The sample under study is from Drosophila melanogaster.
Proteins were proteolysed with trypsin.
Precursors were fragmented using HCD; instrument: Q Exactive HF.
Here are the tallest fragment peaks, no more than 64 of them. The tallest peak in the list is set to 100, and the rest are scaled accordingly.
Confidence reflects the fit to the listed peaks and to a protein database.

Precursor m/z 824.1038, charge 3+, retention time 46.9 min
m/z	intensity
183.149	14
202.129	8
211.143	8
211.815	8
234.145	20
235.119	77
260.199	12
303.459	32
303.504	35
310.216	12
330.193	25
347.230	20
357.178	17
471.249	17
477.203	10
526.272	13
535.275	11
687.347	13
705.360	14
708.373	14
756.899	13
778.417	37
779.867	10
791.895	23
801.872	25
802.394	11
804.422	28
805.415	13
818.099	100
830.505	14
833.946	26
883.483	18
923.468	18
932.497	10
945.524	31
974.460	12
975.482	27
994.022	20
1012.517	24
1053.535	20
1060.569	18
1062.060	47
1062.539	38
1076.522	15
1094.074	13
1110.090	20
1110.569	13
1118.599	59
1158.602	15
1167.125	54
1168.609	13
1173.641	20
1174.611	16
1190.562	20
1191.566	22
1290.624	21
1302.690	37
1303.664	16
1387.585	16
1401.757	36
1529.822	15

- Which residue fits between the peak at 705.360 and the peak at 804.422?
  Gap 99.062: valine (V), residue mass 99.068.

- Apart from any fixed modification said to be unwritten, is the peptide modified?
  No, none.

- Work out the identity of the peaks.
  234.145 (y2), 347.230 (y3), 830.505 (y7), 945.524 (y8), 1060.569 (y9), 1173.641 (y10), 1302.690 (y11), 1401.757 (y12), 1529.822 (y13), 833.946 (y14 2+), 883.483 (y15 2+), 1012.517 (y17 2+), 1062.060 (y18 2+), 708.373 (y18 3+), 1118.599 (y19 2+), 1167.125 (y20 2+), 778.417 (y20 3+), 235.119 (b2), 705.360 (b6), 804.422 (b7), 471.249 (b8 2+), 535.275 (b9 2+), 1168.609 (b10), 1062.539 (b18 2+), 756.899 (y13-NH3 2+), 1158.602 (y20-NH3 2+), 330.193 (b3-H2O), 687.347 (b6-H2O), 923.468 (b8-H2O), 526.272 (b9-H2O 2+), 1053.535 (b18-H2O 2+), 1110.090 (b19-H2O 2+), 1110.569 (b19-NH3 2+), 818.099 (precursor-H2O 3+), 183.149 (int. PL-CO), 211.143 (int. PL), 357.178 (int. QVE)

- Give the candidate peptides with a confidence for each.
  HPLVEEVHQVEIDDRVVELSK (prob. 0.99)